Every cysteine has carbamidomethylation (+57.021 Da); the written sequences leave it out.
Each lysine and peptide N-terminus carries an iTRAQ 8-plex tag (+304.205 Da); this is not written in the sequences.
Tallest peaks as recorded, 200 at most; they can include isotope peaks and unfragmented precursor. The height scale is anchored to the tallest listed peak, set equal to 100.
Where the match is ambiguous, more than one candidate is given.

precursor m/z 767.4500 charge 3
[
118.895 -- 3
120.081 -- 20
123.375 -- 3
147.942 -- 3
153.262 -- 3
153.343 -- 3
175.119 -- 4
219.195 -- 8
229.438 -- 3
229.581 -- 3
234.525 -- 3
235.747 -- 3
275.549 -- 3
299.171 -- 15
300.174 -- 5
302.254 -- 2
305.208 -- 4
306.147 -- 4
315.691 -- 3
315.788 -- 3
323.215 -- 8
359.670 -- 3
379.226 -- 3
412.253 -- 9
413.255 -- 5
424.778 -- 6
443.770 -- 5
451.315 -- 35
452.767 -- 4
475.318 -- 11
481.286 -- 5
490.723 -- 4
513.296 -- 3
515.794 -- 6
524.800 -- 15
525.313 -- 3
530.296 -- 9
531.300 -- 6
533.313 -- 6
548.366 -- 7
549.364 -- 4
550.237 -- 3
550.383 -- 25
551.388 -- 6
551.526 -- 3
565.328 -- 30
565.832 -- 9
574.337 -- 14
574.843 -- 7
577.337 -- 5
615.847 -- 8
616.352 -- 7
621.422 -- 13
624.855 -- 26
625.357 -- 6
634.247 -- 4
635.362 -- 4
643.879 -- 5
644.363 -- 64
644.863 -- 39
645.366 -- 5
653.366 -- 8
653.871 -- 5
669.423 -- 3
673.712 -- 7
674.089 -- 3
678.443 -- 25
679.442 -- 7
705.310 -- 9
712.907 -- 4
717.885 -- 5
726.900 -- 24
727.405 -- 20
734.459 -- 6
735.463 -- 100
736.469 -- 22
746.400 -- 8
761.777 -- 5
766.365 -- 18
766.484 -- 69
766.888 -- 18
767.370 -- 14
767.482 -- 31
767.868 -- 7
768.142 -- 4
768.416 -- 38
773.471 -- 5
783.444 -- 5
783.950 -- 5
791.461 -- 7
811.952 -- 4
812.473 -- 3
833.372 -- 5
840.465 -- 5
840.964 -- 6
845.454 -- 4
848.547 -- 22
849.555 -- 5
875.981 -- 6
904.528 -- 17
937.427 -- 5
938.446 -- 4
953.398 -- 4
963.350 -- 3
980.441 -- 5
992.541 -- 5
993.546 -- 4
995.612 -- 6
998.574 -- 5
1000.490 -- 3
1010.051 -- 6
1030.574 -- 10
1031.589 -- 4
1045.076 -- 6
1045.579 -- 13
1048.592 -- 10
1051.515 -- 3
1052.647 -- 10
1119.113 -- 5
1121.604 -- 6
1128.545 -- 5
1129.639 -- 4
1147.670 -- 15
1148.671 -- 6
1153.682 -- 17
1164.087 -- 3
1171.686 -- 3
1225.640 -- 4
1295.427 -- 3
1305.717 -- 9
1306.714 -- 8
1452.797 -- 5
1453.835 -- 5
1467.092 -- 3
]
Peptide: AVSQTIGSVTGFLGGAVK (confidence 99%)
Molecular formula: C89[13C]14H174N26[15N]2O30; Error: -3.4 ppm; From protein: BSD domain-containing protein (PHATRDRAFT_46484, B7G1E0); Organism: Phaeodactylum tricornutum; Measured neutral mass: 2299.328 Da; Stretches of unproven order: A1-V2, S3-T5, G7-S8
What each peak is: 299.171 int. LGGA, 300.174 int. LGGA 13C, 424.778 y6^2, 451.315 y1, 475.318 b2, 550.383 y2, 551.388 y2 13C, 577.337 y9^2, 621.422 y3, 678.443 y4, 679.442 y4 13C, 735.463 y5, 736.469 y5 13C, 761.777 precursor-NH3^3, 791.461 b5, 848.547 y6, 849.555 y6 13C, 904.528 b6, 995.612 y7, 1030.574 b8-H2O, 1048.592 b8, 1052.647 y8, 1129.639 b9-H2O, 1147.670 b9, 1148.671 b9 13C, 1153.682 y9, 1305.717 b11, 1306.714 b11 13C, 1452.797 b12

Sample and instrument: Species of origin: Phaeodactylum tricornutum. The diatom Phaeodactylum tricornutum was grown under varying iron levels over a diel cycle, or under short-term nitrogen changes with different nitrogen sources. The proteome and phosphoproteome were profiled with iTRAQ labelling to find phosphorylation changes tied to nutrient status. The sample: material: cells. Proteolysis was carried out with trypsin. Spectra were acquired on LTQ Orbitrap Velos.